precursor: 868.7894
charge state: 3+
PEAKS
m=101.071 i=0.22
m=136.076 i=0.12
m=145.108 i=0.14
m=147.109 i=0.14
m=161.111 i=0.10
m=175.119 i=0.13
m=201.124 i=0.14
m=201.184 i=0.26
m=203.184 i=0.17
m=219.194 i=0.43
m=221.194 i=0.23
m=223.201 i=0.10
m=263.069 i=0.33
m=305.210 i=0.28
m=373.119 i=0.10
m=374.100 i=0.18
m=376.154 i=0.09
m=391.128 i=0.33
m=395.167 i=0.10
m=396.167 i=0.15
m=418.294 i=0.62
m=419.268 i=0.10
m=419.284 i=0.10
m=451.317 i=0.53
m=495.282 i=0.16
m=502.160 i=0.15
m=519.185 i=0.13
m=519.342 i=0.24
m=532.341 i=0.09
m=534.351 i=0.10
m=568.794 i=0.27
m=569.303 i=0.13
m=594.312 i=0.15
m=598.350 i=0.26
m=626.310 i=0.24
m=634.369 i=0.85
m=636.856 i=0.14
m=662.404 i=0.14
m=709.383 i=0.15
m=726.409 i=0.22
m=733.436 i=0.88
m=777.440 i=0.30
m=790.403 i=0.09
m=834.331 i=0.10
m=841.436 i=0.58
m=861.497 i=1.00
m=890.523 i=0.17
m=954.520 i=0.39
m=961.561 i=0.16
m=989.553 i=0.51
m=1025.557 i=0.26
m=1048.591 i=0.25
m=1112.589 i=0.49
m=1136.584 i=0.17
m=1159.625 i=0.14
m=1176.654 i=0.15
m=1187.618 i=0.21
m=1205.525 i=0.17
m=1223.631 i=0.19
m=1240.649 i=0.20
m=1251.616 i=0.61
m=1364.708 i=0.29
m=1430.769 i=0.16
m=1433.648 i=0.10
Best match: [+304.2054]-LTDVQQM[+15.9949]DIQSALDQM[+15.9949]K[+304.2054]
Confidence: 99%
Modifications: an iTRAQ 8-plex tag on the N-terminus, oxidation on M7, oxidation on M16 and an iTRAQ 8-plex tag on K17
Elemental formula: C95[13C]14H186N28[15N]2O38S2
Share of listed intensity explained: 69%
Bond coverage: 16 of 16
Protein: Uncharacterized protein (PTTT1_LOCUS12558, A0A8J9X1M8)
Residues: 6-22
Protein's organism: Phaeodactylum tricornutum
Neutral mass: 2603.346 Da
Peak labels: 101.07 imm. Q | 263.07 int M[+15.9949]D | 305.21 intact tag | 376.15 int M[+15.9949]DI | 391.13 int QM[+15.9949]D | 418.29 b1 | 451.32 y1 | 519.19 int QQM[+15.9949]D | 519.34 b2 | 534.35 y2-CH4SO | 598.35 y2 | 634.37 b3 | 709.38 y3-NH3 | 726.41 y3 | 733.44 b4 | 777.44 y4-CH4SO | 841.44 y4 | 861.50 b5 | 890.52 y5-CH4SO | 954.52 y5 | 961.56 a6 | 989.55 b6 | 1025.56 y6 | 1048.59 y7-CH4SO | 1112.59 y7 | 1136.58 b7 | 1176.65 y8-CH4SO | 1187.62 b8-CH4SO | 1223.63 y8-NH3 | 1240.65 y8 | 1251.62 b8 | 1364.71 b9

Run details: Sample organism: Phaeodactylum tricornutum. Sample details: material: cells. The sample was digested using trypsin. The mass spectrometer used for acquisition was LTQ Orbitrap Velos.